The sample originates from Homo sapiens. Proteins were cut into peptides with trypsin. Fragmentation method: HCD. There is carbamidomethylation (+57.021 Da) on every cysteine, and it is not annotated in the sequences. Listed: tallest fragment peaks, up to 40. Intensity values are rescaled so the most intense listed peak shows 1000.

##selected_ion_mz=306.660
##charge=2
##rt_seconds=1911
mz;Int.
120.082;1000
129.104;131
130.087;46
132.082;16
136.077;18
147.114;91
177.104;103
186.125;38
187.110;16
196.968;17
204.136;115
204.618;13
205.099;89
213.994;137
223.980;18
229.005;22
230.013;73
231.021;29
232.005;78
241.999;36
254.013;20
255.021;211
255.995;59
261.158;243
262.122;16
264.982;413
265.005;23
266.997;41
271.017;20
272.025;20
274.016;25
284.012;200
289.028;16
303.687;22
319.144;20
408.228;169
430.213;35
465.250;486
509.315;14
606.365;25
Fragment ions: 147.114 (y1); 204.136 (y2); 261.158 (y3); 408.228 (y4); 204.618 (y4^2); 465.250 (y5); 205.099 (b2); 129.104 (y1-H2O); 130.087 (y1-NH3); 186.125 (y2-H2O); 187.110 (y2-NH3); 177.104 (a2); 262.122 (internal-GFG); 319.144 (internal-GFGG); 120.082 (imm. F)
Peptide: FGFGGK [90%]
PTMs: none | Elemental formula: C30H41N7O7 | Cleavages seen: 5 of 5 | From protein: Probable rRNA-processing protein EBP2 (EBNA1BP2, Q99848) | Protein positions: 248-253 | Measured neutral mass: 611.305 Da | Residues whose order the peaks leave open: none